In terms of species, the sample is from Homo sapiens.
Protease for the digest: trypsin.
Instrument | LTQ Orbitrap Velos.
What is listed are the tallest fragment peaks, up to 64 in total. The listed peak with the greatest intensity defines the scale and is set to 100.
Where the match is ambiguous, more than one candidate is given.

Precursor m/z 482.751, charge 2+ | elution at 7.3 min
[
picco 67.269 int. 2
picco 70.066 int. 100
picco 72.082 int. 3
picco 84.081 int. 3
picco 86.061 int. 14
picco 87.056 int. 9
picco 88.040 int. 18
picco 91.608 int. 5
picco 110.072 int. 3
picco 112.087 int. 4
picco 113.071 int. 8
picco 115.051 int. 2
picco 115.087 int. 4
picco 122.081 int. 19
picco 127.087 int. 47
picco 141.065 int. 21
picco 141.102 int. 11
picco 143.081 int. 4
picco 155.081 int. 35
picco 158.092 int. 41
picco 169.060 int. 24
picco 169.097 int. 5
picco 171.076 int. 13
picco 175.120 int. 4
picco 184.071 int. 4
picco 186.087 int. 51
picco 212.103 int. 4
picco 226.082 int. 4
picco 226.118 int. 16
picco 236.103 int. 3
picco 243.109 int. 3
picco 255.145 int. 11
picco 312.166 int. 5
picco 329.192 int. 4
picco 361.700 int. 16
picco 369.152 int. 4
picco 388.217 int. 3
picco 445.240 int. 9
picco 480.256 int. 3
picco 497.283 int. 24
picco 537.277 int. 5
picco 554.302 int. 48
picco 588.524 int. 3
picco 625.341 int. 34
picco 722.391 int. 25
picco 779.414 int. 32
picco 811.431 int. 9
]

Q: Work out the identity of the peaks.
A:
- imm. P, 70.066
- a1, 87.056
- imm. R-17, 112.087
- internal GP-28, 127.087
- internal PA-28, 141.102
- internal GP, 155.081
- a2, 158.092
- b2-17, 169.060
- internal PA, 169.097
- y1, 175.120
- b2, 186.087
- b3-17, 226.082
- internal AGP, 226.118
- b3, 243.109
- y2-17, 255.145
- y3-17, 312.166
- y3, 329.192
- y8^2, 361.700
- y5-17, 480.256
- y5, 497.283
- y6-17, 537.277
- y6, 554.302
- y7, 625.341
- y8, 722.391
- y9, 779.414

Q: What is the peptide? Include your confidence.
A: NAGPAGPAGPR
Posterior probability: 0.99
Next best: none close

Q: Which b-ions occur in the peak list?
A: b2 and b3.

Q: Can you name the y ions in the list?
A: y1, y3, y5, y6, y7, y8 and y9.